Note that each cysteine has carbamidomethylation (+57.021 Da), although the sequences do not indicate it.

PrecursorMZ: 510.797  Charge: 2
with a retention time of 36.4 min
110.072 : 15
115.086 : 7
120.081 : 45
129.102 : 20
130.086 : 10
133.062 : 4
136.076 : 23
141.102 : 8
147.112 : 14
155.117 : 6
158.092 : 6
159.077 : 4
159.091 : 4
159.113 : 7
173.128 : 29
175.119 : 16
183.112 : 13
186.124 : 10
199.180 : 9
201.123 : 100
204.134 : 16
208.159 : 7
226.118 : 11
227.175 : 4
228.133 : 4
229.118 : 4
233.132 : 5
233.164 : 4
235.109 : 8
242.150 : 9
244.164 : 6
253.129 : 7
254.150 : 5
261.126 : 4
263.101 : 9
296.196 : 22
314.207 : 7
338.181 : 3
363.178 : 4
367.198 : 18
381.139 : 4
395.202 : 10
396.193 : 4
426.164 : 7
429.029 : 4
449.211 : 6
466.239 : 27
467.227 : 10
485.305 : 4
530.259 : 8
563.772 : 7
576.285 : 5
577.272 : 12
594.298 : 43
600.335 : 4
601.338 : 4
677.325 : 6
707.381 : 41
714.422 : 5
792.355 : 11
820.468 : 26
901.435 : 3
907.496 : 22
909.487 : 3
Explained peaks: 136.08 -> Imm-Y, 158.09 -> y1-NH3, 173.13 -> a2, 175.12 -> y1, 183.11 -> b2-H2O, 199.18 -> internal LL-CO, 201.12 -> b2, 227.18 -> internal LL, 242.15 -> internal LQ, 296.20 -> b3-H2O, 314.21 -> b3, 338.18 -> y2, 395.20 -> y3, 449.21 -> y4-NH3, 466.24 -> y4, 577.27 -> y5-NH3, 594.30 -> y5, 707.38 -> y6, 820.47 -> y7, 907.50 -> y8
Ranked matches:
1. LSLLQAGYR: confident
PTMs: none | Monoisotopic mass: 1019.5764 Da | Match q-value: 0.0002 | Observed mass: 1019.579 Da | Order taken from the database: none

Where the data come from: Peptides were produced with trypsin as the protease. How were the spectra acquired? On Q Exactive, using HCD.